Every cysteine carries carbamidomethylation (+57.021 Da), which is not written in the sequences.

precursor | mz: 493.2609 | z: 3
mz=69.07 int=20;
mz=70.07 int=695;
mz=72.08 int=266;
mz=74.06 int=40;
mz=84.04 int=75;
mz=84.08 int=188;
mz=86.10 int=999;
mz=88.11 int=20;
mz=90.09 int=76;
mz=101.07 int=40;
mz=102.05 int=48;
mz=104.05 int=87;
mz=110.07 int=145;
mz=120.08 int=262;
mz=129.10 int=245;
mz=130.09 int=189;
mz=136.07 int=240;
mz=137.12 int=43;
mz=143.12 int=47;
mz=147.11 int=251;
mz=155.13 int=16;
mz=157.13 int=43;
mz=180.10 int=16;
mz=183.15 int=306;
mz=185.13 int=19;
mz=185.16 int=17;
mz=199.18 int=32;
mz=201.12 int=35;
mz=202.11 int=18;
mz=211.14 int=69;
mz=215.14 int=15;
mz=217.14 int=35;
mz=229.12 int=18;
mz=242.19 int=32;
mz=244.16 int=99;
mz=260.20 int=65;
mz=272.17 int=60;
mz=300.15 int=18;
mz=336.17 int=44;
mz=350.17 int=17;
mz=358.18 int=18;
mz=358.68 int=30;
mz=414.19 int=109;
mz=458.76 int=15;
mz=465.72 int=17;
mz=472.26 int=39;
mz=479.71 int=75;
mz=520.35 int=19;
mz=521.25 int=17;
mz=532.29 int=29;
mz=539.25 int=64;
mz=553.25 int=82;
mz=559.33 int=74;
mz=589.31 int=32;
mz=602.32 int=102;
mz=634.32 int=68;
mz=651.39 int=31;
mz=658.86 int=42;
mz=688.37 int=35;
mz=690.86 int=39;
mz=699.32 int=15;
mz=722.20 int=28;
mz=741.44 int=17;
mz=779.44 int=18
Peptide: PIM(+15.99)GFHQMFLLK
Posterior probability: 0.99
Alternative assignments: none
Formula: C70H108N16O15S2 | Calculated mass: 1476.7621 Da | Precursor mass error: -0.9 ppm | Source protein: Nuclear transport factor 2 (NUTF2, P61970) | Residues: 95-106 | Organism: Homo sapiens | Neutral mass: 1476.761 Da | Residues the ladder does not order: none
Peak identities:
immonium P: 70.07
y1²⁺: 74.06
immonium Q-NH3: 84.04
immonium K-NH3: 84.08
immonium L/I: 86.10
immonium Q: 101.07
immonium M: 104.05
immonium H: 110.07
immonium F: 120.08
y1-H2O: 129.10
y1-NH3: 130.09
y1: 147.11
a2: 183.15
b2: 211.14
y2-H2O: 242.19
y2: 260.20
b6²⁺: 350.17
b3: 358.18
b7²⁺: 414.19
y7²⁺: 458.76
b8²⁺: 479.71
y4: 520.35
y8²⁺: 532.29
b9²⁺: 553.25
y10-CH4SO²⁺: 602.32
y10²⁺: 634.32
y5: 651.39
y11-CH4SO²⁺: 658.86
y11²⁺: 690.86
b6: 699.32
y6: 779.44

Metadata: Species of origin: Homo sapiens. Conditions of this sample: strain: U2OS; material: cells; method: SILAC labelling, Q Exactive. Fragmentation type: HCD.